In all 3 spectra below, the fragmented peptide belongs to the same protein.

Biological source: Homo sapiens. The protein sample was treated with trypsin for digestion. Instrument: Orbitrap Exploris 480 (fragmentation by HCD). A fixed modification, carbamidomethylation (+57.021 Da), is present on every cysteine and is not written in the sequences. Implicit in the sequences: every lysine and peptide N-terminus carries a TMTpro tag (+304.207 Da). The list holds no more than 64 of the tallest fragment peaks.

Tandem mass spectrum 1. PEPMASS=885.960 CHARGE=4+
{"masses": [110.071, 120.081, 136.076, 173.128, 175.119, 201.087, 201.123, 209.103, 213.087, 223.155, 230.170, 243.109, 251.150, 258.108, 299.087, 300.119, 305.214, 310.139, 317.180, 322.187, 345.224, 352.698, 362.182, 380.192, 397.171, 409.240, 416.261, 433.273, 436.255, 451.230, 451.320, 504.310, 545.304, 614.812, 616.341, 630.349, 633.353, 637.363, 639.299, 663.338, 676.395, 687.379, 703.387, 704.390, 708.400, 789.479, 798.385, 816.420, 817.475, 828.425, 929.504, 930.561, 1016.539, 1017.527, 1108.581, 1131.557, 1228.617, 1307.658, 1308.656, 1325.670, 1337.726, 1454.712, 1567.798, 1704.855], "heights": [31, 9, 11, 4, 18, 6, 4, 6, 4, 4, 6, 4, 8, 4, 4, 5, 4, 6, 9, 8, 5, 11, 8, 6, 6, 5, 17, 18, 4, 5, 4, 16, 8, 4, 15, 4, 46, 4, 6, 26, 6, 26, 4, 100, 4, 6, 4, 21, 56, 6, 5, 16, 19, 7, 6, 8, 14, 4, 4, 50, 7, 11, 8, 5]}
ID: QAEAILSNQEYTLAHLEPPDSLEAAEAGIR
P(correct): 0.99
Competing matches: n/a
Assignments:
* 175.119 = y1
* 345.224 = y3
* 416.261 = y4
* 545.304 = y5
* 616.341 = y6
* 687.379 = y7
* 816.420 = y8
* 929.504 = y9
* 1016.539 = y10
* 1131.557 = y11
* 1228.617 = y12
* 614.812 = y12++
* 1325.670 = y13
* 663.338 = y13++
* 1454.712 = y14
* 1567.798 = y15
* 1704.855 = y16
* 433.273 = b1
* 504.310 = b2
* 633.353 = b3
* 704.390 = b4
* 817.475 = b5
* 930.561 = b6
* 1108.581 = b17++
* 1307.658 = y13-H2O
* 676.395 = a4
* 789.479 = a5
* 173.128 = int. LS-CO
* 201.087 = int. AE
* 201.123 = int. LS
* 209.103 = int. AH
* 213.087 = int. PD
* 223.155 = int. HL-CO
* 243.109 = int. NQ
* 251.150 = int. HL
* 258.108 = int. QE
* 300.119 = int. PDS
* 310.139 = int. PPD
* 322.187 = int. LAH
* 362.182 = int. HLE-H2O
* 380.192 = int. HLE
* 397.171 = int. PPDS
* 451.230 = int. AHLE
* 639.299 = int. PPDSLE
* 110.071 = immonium H
* 136.076 = immonium Y
* 305.214 = whole tag
* 1308.656 = y13-H2O isotope

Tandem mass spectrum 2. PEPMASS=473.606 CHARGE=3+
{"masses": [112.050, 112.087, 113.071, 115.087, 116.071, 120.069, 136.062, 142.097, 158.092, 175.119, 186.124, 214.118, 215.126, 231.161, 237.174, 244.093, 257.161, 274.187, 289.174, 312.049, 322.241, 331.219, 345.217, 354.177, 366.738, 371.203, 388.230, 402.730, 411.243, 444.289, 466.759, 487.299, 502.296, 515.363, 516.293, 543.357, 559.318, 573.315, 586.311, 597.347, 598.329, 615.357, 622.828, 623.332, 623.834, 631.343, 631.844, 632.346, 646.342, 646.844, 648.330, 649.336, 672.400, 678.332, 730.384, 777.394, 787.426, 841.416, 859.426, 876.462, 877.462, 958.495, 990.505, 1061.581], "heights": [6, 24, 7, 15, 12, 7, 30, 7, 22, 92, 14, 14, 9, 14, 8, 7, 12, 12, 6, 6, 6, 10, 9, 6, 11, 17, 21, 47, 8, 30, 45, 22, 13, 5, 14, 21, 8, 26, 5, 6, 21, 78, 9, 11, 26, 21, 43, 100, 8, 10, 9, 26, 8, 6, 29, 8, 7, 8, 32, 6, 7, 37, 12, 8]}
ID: RVEDQVNVR
P(correct): 0.99
Competing matches: n/a
Assignments:
* 175.119 = y1
* 274.187 = y2
* 388.230 = y3
* 487.299 = y4
* 615.357 = y5
* 730.384 = y6
* 859.426 = y7
* 958.495 = y8
* 231.161 = b1++
* 345.217 = b3++
* 402.730 = b4++
* 466.759 = b5++
* 516.293 = b6++
* 573.315 = b7++
* 158.092 = y1-NH3
* 257.161 = y2-NH3
* 371.203 = y3-NH3
* 598.329 = y5-NH3
* 841.416 = y7-H2O
* 543.357 = b2-NH3
* 672.400 = b3-NH3
* 787.426 = b4-NH3
* 186.124 = int. VN-CO
* 214.118 = int. VN
* 244.093 = int. DQ
* 112.087 = immonium R-NH3

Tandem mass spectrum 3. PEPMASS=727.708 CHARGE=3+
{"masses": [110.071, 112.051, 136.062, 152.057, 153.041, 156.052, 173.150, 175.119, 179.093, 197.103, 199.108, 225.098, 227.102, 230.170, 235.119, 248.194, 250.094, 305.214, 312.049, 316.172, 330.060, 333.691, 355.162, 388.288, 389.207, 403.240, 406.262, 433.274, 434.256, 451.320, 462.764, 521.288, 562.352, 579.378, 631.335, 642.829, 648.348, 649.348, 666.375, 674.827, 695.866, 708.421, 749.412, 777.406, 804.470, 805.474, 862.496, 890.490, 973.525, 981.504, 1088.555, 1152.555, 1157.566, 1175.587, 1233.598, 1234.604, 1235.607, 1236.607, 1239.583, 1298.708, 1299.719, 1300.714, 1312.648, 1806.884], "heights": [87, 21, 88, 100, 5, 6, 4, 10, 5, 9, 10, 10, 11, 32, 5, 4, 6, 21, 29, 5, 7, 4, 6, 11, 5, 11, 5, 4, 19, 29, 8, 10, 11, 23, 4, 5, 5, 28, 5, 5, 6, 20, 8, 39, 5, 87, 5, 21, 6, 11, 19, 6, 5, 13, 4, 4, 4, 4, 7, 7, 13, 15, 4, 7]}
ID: ESQQLM(ox)DSHPEQK
P(correct): 0.99
Competing matches: n/a
Assignments:
* 451.320 = y1
* 579.378 = y2
* 708.421 = y3
* 805.474 = y4
* 403.240 = y4++
* 434.256 = b1
* 521.288 = b2
* 649.348 = b3
* 777.406 = b4
* 890.490 = b5
* 1152.555 = b7
* 1239.583 = b8
* 562.352 = y2-NH3
* 462.764 = y5-H2O++
* 631.335 = b3-H2O
* 973.525 = b6-CH4SO
* 1088.555 = b7-CH4SO
* 1175.587 = b8-CH4SO
* 1312.648 = b9-CH4SO
* 406.262 = a1
* 749.412 = a4
* 862.496 = a5
* 197.103 = int. SH-CO
* 199.108 = int. PE-CO
* 225.098 = int. SH
* 227.102 = int. PE
* 235.119 = int. HP
* 355.162 = int. PEQ
* 110.071 = immonium H
* 305.214 = whole tag

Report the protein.
Spectrin beta chain, erythrocytic (SPTB, P11277).